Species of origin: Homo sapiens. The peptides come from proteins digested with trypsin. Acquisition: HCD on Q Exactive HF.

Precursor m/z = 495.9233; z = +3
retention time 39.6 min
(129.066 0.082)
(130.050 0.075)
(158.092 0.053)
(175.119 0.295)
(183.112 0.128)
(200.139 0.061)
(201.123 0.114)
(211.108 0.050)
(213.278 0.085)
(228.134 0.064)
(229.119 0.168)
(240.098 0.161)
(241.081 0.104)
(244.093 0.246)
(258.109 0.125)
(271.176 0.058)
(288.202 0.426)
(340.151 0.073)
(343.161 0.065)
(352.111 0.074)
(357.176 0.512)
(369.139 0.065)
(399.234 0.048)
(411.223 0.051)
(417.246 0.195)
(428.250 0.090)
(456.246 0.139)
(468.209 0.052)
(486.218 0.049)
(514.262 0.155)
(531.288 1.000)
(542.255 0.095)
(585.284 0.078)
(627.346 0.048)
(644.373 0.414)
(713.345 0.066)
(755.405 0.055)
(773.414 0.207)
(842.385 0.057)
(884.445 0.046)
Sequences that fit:
* LDQVEQELNELR, probability 0.99
PTMs: none
Protein: Structural maintenance of chromosomes protein 3 (SMC3, Q9UQE7)
Protein's organism: Homo sapiens
Neutral mass: 1484.748 Da
Residues whose order the peaks leave open: L1-D2
Identified fragments:
y1-NH3+	158.092
y1+	175.119
internal QV-CO	200.139
a2+	201.123
b2-H2O+	211.108
internal QV	228.134
b2+	229.119
internal EQ-H2O	240.098
internal DQ	244.093
internal EQ	258.109
y2-NH3+	271.176
y2+	288.202
b3-NH3+	340.151
internal DQV	343.161
b3+	357.176
y3-H2O+	399.234
y3+	417.246
a4+	428.250
b4+	456.246
internal VEQE	486.218
y4-NH3+	514.262
y4+	531.288
b5+	585.284
y5-NH3+	627.346
y5+	644.373
b6+	713.345
y6-H2O+	755.405
y6+	773.414
b7+	842.385
y7-NH3+	884.445